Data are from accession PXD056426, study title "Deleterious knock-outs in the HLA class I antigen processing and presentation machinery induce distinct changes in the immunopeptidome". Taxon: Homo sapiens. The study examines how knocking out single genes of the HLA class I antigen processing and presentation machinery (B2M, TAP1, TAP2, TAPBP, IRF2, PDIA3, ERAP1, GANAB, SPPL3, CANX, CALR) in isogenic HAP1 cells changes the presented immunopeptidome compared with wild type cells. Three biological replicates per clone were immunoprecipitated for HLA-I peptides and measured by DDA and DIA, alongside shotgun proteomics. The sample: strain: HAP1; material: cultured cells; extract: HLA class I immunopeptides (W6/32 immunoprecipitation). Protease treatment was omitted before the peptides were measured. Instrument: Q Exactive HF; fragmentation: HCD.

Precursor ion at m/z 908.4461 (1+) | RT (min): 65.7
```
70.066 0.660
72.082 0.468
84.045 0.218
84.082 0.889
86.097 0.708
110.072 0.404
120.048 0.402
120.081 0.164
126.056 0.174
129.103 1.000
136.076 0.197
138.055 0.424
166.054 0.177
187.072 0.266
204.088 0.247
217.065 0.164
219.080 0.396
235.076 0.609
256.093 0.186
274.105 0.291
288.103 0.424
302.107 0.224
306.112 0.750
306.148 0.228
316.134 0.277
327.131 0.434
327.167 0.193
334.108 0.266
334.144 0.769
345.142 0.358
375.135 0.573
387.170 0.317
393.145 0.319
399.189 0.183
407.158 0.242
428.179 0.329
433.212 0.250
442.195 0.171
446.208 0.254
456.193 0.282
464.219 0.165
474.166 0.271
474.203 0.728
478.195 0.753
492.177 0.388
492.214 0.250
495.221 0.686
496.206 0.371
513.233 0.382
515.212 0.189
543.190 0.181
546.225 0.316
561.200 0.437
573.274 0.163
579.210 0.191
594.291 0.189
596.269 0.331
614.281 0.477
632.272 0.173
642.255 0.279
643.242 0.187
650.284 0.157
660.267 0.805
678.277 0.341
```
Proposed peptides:
* GESAM[Oxidation]SVVL [0.99]
Precursor mass error: +7.4 ppm
Protein match: Sec1 family domain-containing protein 2 (SCFD2, Q8WU76)
Measured neutral mass: 907.439 Da
Marked peaks: 72.08 imm(V), 84.05 imm(E-H2O), 86.10 imm(L/I), 187.07 b2, 274.11 b3, 288.10 internal SAM[Oxidation]-H2O, 306.11 internal SAM[Oxidation], 316.13 internal M[Oxidation]SV-H2O, 327.13 b4-H2O, 334.14 internal M[Oxidation]SV, 345.14 b4, 393.15 internal SAM[Oxidation]S, 428.18 b5-CH4SO, 433.21 internal M[Oxidation]SVV, 474.17 b5-H2O, 492.18 b5, 515.21 b6-CH4SO, 561.20 b6-H2O, 579.21 b6, 614.28 b7-CH4SO, 650.28 a7, 660.27 b7-H2O, 678.28 b7